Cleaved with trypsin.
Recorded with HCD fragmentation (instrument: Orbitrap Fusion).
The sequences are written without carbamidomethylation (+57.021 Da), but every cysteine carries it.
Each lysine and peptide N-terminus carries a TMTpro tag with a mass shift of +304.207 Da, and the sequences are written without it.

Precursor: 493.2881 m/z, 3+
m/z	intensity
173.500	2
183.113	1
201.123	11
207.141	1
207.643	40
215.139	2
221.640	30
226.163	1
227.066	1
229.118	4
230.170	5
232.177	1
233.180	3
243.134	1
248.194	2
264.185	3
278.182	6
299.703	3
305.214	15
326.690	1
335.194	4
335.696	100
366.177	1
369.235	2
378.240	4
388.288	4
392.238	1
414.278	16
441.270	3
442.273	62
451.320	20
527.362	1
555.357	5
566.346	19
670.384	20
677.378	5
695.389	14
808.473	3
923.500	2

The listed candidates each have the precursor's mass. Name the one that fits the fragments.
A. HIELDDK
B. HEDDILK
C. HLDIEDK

Answer: C (HLDIEDK).

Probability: 99%
What each peak is:
b3^2+: 335.696
b1: 442.273
b1^2+: 221.640
b3: 670.384
y1: 451.320
y2: 566.346
a1: 414.278
cleaved tag: 305.214
y3: 695.389
internal LD-CO: 201.123
b2^2+: 278.182
y3-H2O: 677.378
b2: 555.357
internal LD: 229.118
y4: 808.473
y5: 923.500
internal IE-CO: 215.139
b4^2+: 392.238
a2: 527.362
y1^2+: 226.163
b3-H2O^2+: 326.690
internal IE: 243.134